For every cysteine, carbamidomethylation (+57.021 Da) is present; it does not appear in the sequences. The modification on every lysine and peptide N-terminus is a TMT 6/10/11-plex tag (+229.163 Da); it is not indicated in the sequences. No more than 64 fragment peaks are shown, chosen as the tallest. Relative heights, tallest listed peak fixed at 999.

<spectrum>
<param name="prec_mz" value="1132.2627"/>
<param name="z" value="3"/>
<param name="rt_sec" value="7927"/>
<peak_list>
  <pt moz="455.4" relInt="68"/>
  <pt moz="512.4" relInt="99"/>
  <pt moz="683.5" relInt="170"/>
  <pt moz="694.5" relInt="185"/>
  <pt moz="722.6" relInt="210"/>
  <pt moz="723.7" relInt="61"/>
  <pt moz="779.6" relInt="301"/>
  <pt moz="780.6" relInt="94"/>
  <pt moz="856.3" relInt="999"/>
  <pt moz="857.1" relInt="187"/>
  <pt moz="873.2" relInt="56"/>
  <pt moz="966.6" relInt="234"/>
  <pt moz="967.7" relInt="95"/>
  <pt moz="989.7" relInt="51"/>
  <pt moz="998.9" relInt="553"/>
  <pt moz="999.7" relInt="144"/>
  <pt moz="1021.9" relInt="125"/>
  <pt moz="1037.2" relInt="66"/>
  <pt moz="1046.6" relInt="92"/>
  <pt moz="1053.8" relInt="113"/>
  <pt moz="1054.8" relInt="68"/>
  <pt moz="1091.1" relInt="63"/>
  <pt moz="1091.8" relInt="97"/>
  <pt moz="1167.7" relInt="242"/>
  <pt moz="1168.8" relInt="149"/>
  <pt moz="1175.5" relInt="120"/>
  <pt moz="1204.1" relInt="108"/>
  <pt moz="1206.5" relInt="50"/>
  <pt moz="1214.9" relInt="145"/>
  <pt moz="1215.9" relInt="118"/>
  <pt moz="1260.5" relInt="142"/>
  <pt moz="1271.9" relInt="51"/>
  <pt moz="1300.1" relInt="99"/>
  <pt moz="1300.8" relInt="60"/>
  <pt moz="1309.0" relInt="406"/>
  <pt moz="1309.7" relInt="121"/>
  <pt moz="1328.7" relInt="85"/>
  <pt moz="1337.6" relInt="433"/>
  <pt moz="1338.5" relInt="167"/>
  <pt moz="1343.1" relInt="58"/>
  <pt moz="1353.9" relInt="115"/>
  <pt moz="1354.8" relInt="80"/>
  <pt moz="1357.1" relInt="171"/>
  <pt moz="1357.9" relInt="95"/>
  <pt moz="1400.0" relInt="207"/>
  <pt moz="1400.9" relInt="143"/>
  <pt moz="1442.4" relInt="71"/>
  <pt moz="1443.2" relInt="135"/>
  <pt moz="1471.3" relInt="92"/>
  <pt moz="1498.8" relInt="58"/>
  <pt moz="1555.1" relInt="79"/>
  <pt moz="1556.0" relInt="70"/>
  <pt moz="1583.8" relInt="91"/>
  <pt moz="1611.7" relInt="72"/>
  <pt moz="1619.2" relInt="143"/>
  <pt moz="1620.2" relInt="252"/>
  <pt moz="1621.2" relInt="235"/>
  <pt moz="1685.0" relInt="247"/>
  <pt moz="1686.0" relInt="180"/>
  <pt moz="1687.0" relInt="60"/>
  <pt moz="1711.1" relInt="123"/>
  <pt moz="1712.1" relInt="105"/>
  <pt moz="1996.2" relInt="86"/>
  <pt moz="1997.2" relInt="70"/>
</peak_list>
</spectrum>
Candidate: GPAGPIGPP(ox)GPAGQP(ox)GDKGEGGSP(ox)GLP(ox)GIAGPR (65%)
Marked peaks: y_7 = 683.5, y_10 = 966.6, y_11 = 1053.8, y_13 = 1167.7, y_15 = 1353.9, y_16 = 1711.1, y_16++ = 856.3, y_19 = 1996.2, y_19++ = 998.9, y_21++ = 1091.1, y_23++ = 1175.5, y_24++ = 1204.1, y_25++ = 1260.5, y_26++ = 1309.0, y_26+++ = 873.2, y_27++ = 1337.6, y_32++ = 1555.1, y_32+++ = 1037.2, b_3 = 455.4, b_4 = 512.4, b_6 = 722.6, b_7 = 779.6, b_9 = 989.7, b_10 = 1046.6, b_14 = 1400.0, b_17 = 1685.0, b_18++ = 1021.9, b_26++ = 1357.1, a_6 = 694.5, b_6 isotope = 723.7, b_7 isotope = 780.6, y_10 isotope = 967.7, y_11 isotope = 1054.8, y_13 isotope = 1168.8, y_15 isotope = 1354.8, b_14 isotope = 1400.9, b_17 isotope = 1686.0, y_16 isotope = 1712.1, y_19 isotope = 1997.2

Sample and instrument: The sample analysed here came from Mus musculus. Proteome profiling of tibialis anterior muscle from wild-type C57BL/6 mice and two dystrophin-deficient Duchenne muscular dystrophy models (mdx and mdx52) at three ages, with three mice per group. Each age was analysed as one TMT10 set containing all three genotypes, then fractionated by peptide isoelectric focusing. Cleavage enzyme: trypsin. Run on Q Exactive, fragmented with CID. Fragment tolerance: 0.5 m/z.